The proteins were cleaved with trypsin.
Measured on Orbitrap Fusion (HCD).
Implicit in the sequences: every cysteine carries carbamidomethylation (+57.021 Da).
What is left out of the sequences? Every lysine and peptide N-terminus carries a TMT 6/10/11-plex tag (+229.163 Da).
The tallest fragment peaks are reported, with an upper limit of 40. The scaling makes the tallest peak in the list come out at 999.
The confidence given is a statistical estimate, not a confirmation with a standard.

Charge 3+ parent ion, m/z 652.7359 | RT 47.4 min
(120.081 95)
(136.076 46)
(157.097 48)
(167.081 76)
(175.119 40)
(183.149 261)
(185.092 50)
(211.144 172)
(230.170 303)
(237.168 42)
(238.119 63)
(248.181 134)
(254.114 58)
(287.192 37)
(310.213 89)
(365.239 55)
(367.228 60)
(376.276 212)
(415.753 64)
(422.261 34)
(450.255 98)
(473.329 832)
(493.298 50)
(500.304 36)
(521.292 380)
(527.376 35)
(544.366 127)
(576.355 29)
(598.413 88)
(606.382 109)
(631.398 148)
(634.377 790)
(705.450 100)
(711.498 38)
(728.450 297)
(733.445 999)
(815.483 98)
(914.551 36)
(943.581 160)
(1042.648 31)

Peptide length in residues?
Length: 15 residues.

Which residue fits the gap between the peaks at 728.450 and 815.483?
The difference is 87.033, which corresponds to serine (S), residue mass 87.032.

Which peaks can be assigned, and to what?
376.28 = y1; 473.33 = y2; 237.17 = y2++; 544.37 = y3; 631.40 = y4; 728.45 = y5; 815.48 = y6; 914.55 = y7; 287.19 = b1; 450.26 = b2; 521.29 = b3; 634.38 = b4; 733.45 = b5; 943.58 = b7; 1042.65 = b8; 422.26 = a2; 493.30 = a3; 606.38 = a4; 705.45 = a5; 157.10 = int SP-CO; 167.08 = int SP-H2O; 183.15 = int PI-CO; 185.09 = int SP; 211.14 = int PI; 310.21 = int LVP; 136.08 = imm Y; 230.17 = intact tag

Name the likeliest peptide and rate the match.
GYALVPIVVSPSAPK
Certainty: 99%

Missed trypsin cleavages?
None present.

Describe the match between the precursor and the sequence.
Calc. m/z 652.7360, error -0.1 ppm.

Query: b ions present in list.
b1, b2, b3, b4, b5, b7 and b8.

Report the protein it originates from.
TATA element modulatory factor 1 (Tmf1, A0A0G2JZ48), residues 346 to 360.